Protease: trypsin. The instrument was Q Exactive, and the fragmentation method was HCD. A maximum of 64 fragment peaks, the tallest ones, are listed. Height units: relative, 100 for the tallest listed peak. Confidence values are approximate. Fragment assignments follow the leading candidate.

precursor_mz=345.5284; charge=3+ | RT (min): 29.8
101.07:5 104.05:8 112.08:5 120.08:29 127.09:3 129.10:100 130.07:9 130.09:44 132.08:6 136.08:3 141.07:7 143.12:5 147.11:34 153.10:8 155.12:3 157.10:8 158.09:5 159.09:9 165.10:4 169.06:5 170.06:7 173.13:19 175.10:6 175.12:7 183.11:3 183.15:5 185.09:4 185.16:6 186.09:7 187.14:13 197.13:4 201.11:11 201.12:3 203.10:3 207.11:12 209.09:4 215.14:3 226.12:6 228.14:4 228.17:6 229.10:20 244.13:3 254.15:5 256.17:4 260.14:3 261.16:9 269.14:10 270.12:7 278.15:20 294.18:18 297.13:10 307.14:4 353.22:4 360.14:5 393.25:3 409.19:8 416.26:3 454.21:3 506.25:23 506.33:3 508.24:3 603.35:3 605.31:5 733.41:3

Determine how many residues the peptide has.
The peptide is 9 residues long.

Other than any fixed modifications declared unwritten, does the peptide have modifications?
The answer is no.

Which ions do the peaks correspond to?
[(129.10, "y(1)-18"), (130.09, "y(1)-17"), (147.11, "y(1)"), (506.25, "y(4)"), (278.15, "y(2)"), (409.19, "y(3)"), (104.05, "imm M"), (175.10, "a(2)"), (360.14, "PMM internal"), (605.31, "y(5)"), (185.09, "b(2)-18"), (256.17, "b(5)-18^2+"), (260.14, "y(2)-18"), (203.10, "b(2)"), (733.41, "y(6)")]

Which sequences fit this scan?
TTVKVPMMK
Confidence: very strong
Competing matches: n/a

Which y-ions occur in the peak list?
y1, y2, y3, y4, y5 and y6.

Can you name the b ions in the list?
b2.

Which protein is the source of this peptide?
Alpha-1-antitrypsin (SERPINA1, P01009, Homo sapiens), residues 238 to 246.